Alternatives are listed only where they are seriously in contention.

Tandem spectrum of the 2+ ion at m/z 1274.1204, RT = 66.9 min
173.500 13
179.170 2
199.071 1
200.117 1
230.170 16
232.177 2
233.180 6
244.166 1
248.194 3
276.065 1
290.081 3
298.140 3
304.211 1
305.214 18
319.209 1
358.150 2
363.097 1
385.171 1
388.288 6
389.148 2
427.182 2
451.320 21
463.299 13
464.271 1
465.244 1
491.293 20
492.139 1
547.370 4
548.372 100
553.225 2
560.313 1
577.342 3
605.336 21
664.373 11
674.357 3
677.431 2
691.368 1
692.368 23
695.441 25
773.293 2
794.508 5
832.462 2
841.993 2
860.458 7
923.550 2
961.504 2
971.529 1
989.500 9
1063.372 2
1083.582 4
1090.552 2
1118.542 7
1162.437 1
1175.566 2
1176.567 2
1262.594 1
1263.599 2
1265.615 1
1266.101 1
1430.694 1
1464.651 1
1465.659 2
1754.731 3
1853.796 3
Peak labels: 276.065: internal-DC(cam) | 290.081: internal-C(cam)E | 298.140: internal-PAE | 305.214: cleaved tag | 363.097: internal-SDC(cam) | 385.171: internal-SPAE | 389.148: internal-C(cam)EV | 427.182: internal-PAEE | 451.320: y1 | 463.299: a1 | 491.293: b1 | 492.139: internal-SDC(cam)E | 548.372: y2 | 577.342: a2 | 605.336: b2 | 664.373: a3 | 674.357: b3-H2O | 677.431: y3-H2O | 692.368: b3 | 695.441: y3 | 794.508: y4 | 832.462: a5 | 860.458: b5 | 923.550: y5 | 961.504: a6 | 989.500: b6 | 1083.582: y6 | 1090.552: a7 | 1118.542: b7 | 1175.566: b8 | 1176.567: b8 M+1 | 1262.594: b9 | 1265.615: parent-NH3++ | 1464.651: b11 | 1465.659: b11 M+1
Match: (tmtpro)-WNSPAEEGSSDC(cam)EVFPK(tmtpro)
Est. probability: 0.99
Could also be: n/a
Modifications: a TMTpro tag on the N-terminus, carbamidomethylation on C12 and a TMTpro tag on K17; Precursor error: +0.7 ppm; Matched intensity: 79%; Cleavages seen: 14 of 16; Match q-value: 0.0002; Protein: Heat shock 70 kDa protein 4 (Hspa4, O88600); Protein positions: 406-422; Neutral mass: 2546.226 Da

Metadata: Species of origin: Rattus norvegicus. Sample details: material: whole brain. Protease: trypsin. Instrument = Orbitrap Fusion; fragmentation = HCD.